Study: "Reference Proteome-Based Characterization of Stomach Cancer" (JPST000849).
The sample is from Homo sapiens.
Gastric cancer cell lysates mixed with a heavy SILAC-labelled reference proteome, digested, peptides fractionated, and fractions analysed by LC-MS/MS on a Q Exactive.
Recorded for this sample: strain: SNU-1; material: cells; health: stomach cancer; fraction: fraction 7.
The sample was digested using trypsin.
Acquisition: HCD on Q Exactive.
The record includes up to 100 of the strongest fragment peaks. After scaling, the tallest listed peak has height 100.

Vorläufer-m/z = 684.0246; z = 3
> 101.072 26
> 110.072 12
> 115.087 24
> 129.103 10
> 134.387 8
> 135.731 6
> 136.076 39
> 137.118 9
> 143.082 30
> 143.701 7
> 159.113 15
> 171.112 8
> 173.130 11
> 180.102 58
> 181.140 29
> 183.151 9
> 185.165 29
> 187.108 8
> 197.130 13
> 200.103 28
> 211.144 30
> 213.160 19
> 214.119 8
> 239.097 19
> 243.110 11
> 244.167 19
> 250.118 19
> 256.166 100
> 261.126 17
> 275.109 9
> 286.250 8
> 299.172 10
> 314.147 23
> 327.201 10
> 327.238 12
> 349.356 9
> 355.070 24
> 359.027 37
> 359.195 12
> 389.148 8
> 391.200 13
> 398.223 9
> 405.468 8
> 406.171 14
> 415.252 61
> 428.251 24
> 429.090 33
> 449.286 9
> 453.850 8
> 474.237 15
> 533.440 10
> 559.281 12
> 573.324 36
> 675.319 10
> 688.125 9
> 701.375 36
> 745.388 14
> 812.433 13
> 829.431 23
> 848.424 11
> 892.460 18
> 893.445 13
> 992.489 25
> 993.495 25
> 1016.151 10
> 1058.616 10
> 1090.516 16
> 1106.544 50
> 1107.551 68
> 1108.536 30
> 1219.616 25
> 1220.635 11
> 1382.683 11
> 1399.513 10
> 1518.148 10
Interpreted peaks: 181.140 [y1]; 415.252 [y3]; 573.324 [y5]; 701.375 [y6]; 829.431 [y7]; 992.489 [y8]; 1106.544 [y9]; 1219.616 [y10]; 1382.683 [y11]; 848.424 [y14^2]; 143.082 [b2]; 256.166 [b3]; 398.223 [y3-NH3]; 115.087 [a2]; 299.172 [VAQ internal]; 314.147 [AQN internal]; 391.200 [NYI internal]; 406.171 [QNY internal]; 101.072 [imm(Q)]; 110.072 [imm(H)]; 136.076 [imm(Y)]; 993.495 [y8+i]; 1107.551 [y9+i]
Candidates:
  AALVAQNYINYQQGTPHR[+6.0201] 0.99
Mods: a heavy SILAC label on R18
Molecular formula: C84[13C]6H138N28O27
Calculated monoisotopic mass: 2049.0488 Da
Backbone bonds with an ion: 12 of 17
From protein: Latexin (LXN, Q9BS40)
Residues: 13-30
Species: Homo sapiens
Order taken from the database: A5-N7, G14-T15, P16-H17